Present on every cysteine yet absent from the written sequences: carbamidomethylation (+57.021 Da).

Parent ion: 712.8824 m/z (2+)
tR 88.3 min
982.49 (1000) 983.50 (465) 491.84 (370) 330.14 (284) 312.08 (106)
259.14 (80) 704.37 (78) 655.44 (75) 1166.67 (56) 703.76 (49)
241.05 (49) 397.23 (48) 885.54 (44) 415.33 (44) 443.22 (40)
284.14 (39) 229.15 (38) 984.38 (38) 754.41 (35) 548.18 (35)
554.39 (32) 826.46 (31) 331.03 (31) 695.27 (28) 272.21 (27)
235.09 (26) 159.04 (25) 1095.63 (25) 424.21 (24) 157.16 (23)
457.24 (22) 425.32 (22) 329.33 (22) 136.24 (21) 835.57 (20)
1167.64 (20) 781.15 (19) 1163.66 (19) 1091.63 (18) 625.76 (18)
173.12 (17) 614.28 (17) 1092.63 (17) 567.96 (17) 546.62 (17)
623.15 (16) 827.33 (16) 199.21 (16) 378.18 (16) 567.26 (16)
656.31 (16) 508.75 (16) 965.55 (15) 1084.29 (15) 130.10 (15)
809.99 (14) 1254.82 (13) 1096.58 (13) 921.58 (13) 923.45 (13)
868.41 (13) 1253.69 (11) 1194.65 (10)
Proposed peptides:
#1 EEAIPMVTGPKPR | confident, 99%
Mods: none | Calculated mass: 1423.7493 Da | Mass error: +0.6 ppm | Intensity explained: 74% | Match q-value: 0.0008 | Peptide ends: one end was not made by the enzyme
Annotation: {"157.16": "y(1)-H2O", "241.05": "b(2)-H2O", "259.14": "b(2)", "272.21": "y(2)", "312.08": "b(3)-H2O", "330.14": "b(3)", "415.33": "a(4)", "443.22": "b(4)", "491.84": "y(9)²⁺", "554.39": "y(5)", "655.44": "y(6)", "656.31": "y(6) 13C", "754.41": "y(7)", "885.54": "y(8)", "982.49": "y(9)", "983.50": "y(9) 13C", "1095.63": "y(10)", "1096.58": "y(10) 13C", "1166.67": "y(11)", "1167.64": "y(11) 13C"}

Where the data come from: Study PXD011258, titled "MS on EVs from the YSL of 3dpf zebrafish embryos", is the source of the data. Sample species: Danio rerio. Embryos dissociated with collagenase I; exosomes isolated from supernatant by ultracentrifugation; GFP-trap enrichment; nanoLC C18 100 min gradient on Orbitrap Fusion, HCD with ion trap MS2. Conditions of this sample: material: extracellular vesicles. Proteolytic enzyme: trypsin. Recorded with HCD fragmentation (instrument: LTQ Orbitrap). Fragment m/z values are accurate only to about 0.5.